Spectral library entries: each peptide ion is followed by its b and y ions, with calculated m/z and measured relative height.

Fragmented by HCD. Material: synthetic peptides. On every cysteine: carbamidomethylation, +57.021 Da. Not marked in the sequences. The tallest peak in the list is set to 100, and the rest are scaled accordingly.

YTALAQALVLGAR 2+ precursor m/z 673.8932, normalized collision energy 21
175.12[8%] [y1]
246.16[10%] [y2]
265.12[38%] [b2]
303.18[61%] [y3]
336.16[47%] [b3]
414.26[3%] [y8(2+)]
416.26[55%] [y4]
449.24[45%] [b4]
449.78[5%] [y9(2+)]
506.32[6%] [y10(2+)]
515.33[49%] [y5]
520.28[40%] [b5]
541.84[30%] [y11(2+)]
592.36[8%] [y12(2+)]
628.41[53%] [y6]
648.34[22%] [b6]
699.45[68%] [y7]
719.37[19%] [b7]
827.51[92%] [y8]
832.46[13%] [b8]
898.55[100%] [y9]
931.52[14%] [b9]
1011.63[28%] [y10]
1044.61[10%] [b10]
1082.67[33%] [y11]
1101.63[2%] [b11]
1172.67[2%] [b12]
1183.72[2%] [y12]

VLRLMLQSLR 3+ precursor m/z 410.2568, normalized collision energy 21
175.12[13%] [y1]
213.16[7%] [b2]
252.15[8%] [y4(2+)]
288.20[8%] [y2]
307.20[14%] [b5(2+)]
308.69[11%] [y5(2+)]
363.74[13%] [b6(2+)]
369.26[5%] [b3]
375.24[89%] [y3]
427.77[11%] [b7(2+)]
482.34[9%] [b4]
503.29[100%] [y4]
508.81[55%] [y8(2+)]
565.35[78%] [y9(2+)]
613.39[86%] [b5]
616.38[30%] [y5]
726.47[50%] [b6]

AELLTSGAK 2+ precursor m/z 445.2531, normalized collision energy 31
147.11[13%] [y1]
201.09[83%] [b2]
218.15[5%] [y2]
275.17[13%] [y3]
288.67[2%] [y6(2+)]
314.17[15%] [b3]
362.20[25%] [y4]
463.25[64%] [y5]
576.34[65%] [y6]
689.42[100%] [y7]
818.46[8%] [y8]

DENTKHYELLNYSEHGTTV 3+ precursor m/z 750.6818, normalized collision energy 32
110.07[56%] [imm H]
118.09[18%] [y1]
219.13[41%] [y2]
245.08[58%] [b2]
320.18[2%] [y3]
359.12[12%] [b3]
363.16[8%] [b6(2+)]
444.70[18%] [b7(2+)]
447.20[3%] [y8(2+)]
460.17[14%] [b4]
509.22[100%] [b8(2+)]
514.26[45%] [y5]
565.76[67%] [b9(2+)]
588.26[3%] [b5]
622.30[16%] [b10(2+)]
643.30[6%] [y6]
679.32[8%] [b11(2+)]
725.32[12%] [b6]
730.34[29%] [y7]
760.85[3%] [b12(2+)]
868.89[3%] [b14(2+)]
888.38[6%] [b7]
893.40[23%] [y8]
895.94[6%] [y15(2+)]
937.42[2%] [b15(2+)]
946.46[2%] [y16(2+)]
1007.44[35%] [y9]
1016.46[3%] [b17(2+)]
1017.43[19%] [b8]
1120.53[12%] [y10]
1130.51[14%] [b9]
1233.61[3%] [y11]
1243.60[3%] [b10]

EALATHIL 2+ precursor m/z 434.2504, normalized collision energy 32
132.10[13%] [y1]
201.09[38%] [b2]
245.19[8%] [y2]
277.67[1%] [y5(2+)]
314.17[3%] [b3]
334.21[5%] [y6(2+)]
382.24[57%] [y3]
483.29[57%] [y4]
554.33[100%] [y5]
623.31[2%] [b6]
667.41[22%] [y6]
738.45[3%] [y7]

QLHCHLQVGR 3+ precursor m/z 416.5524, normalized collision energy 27
175.12[8%] [y1]
230.14[2%] [y4(2+)]
232.14[20%] [y2]
242.15[12%] [b2]
286.68[14%] [y5(2+)]
331.21[64%] [y3]
338.65[6%] [b5(2+)]
355.21[21%] [y6(2+)]
379.21[6%] [b3]
395.19[8%] [b6(2+)]
435.22[67%] [y7(2+)]
459.27[100%] [y4]
503.75[97%] [y8(2+)]
539.24[2%] [b4]
560.30[8%] [y9(2+)]
572.35[57%] [y5]
676.30[7%] [b5]
709.41[21%] [y6]
869.44[15%] [y7]

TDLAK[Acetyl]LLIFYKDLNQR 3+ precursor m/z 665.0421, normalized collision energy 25
217.08[22%] [b2]
330.17[15%] [b3]
401.20[7%] [b4]
468.75[3%] [y7(2+)]
530.30[3%] [y4]
542.28[14%] [y8(2+)]
571.31[3%] [b5]
598.82[17%] [y9(2+)]
645.33[3%] [y5]
655.37[25%] [y10(2+)]
684.39[3%] [b6]
711.91[53%] [y11(2+)]
796.96[73%] [y12(2+)]
832.48[100%] [y13(2+)]
889.02[81%] [y14(2+)]
936.49[2%] [y7]
946.54[16%] [y15(2+)]
1083.56[6%] [y8]

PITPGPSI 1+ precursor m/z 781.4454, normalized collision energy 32
211.14[6%] [b2]
219.13[2%] [y2]
312.19[7%] [b3]
316.19[26%] [y3]
373.21[13%] [y4]
466.27[3%] [b5]
470.26[100%] [y5]
571.31[21%] [y6]

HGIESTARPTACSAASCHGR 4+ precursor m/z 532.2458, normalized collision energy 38
175.12[25%] [y1]
185.10[10%] [y3(2+)]
195.09[64%] [b2]
232.14[28%] [y2]
265.12[13%] [y4(2+)]
308.17[23%] [b3]
308.63[22%] [y5(2+)]
344.15[13%] [y6(2+)]
369.20[43%] [y3]
379.67[2%] [y7(2+)]
426.72[11%] [b8(2+)]
437.21[18%] [b4]
504.24[2%] [b15(3+)]
524.25[8%] [b5]
525.77[33%] [b10(2+)]
529.23[41%] [y4]
561.29[79%] [b11(2+)]
616.26[100%] [y5]
625.29[3%] [b6]
632.28[7%] [b18(3+)]
641.30[36%] [b12(2+)]
684.82[38%] [b13(2+)]
687.30[78%] [y6]
720.34[18%] [b14(2+)]
751.34[3%] [y14(2+)]
755.86[4%] [b15(2+)]
758.34[24%] [y7]
801.86[4%] [y15(2+)]
845.37[41%] [y8]
852.43[7%] [b8]
909.90[21%] [y17(2+)]
1005.40[4%] [y9]

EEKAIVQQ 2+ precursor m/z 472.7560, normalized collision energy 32
147.08[100%] [y1]
275.14[11%] [y2]
374.20[5%] [y3]
387.19[5%] [b3]
458.22[19%] [b4]
571.31[19%] [b5]
670.38[18%] [b6]
686.42[10%] [y6]
798.44[6%] [b7]